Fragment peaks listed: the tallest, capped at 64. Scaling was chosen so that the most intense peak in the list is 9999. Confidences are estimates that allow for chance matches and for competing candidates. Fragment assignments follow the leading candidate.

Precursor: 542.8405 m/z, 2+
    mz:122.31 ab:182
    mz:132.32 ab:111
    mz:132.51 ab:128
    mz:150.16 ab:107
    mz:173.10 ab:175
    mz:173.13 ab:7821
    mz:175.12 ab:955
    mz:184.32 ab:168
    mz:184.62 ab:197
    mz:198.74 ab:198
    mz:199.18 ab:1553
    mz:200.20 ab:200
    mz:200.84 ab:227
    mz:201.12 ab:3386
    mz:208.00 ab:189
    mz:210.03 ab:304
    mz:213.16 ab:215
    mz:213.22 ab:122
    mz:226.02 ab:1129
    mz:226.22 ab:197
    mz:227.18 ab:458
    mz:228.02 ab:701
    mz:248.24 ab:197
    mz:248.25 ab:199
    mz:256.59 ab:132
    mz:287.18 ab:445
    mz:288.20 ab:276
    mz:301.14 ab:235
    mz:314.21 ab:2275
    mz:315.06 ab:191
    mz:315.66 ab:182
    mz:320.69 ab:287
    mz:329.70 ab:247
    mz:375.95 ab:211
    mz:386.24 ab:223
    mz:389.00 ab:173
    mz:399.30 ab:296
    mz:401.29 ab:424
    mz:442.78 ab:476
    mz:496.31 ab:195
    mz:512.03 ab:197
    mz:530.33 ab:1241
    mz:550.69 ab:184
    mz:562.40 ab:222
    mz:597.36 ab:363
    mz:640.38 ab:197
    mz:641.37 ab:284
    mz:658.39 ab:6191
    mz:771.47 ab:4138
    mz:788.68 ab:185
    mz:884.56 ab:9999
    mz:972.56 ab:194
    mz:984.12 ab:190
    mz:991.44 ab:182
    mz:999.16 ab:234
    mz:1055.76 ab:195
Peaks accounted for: 173.13 -> a2 | 175.12 -> y1 | 199.18 -> int. LI-CO | 201.12 -> b2 | 213.16 -> int. VL | 227.18 -> int. LI | 288.20 -> y2 | 314.21 -> b3 | 320.69 -> y5-H2O²⁺ | 329.70 -> y5²⁺ | 386.24 -> y6²⁺ | 401.29 -> y3 | 442.78 -> y7²⁺ | 530.33 -> y4 | 640.38 -> y5-H2O | 641.37 -> y5-NH3 | 658.39 -> y5 | 771.47 -> y6 | 884.56 -> y7
Plausible peptides:
1. TVLIQELIR | 99%
PTMs: none; Formula: C49H89N13O14; Matched intensity: 82%; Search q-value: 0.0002; Taxon: Dehalococcoides mccartyi; Measured neutral mass: 1083.666 Da

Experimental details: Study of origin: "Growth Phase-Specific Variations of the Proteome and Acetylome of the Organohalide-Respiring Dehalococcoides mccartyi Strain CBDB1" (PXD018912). The sample derives from Dehalococcoides mccartyi CBDB1. Sample conditions: strain: CBDB1; material: cells; medium: carbonate-buffered synthetic medium with acetate, hydrogen and 1,2,3-trichlorobenzene. Cleaved with trypsin.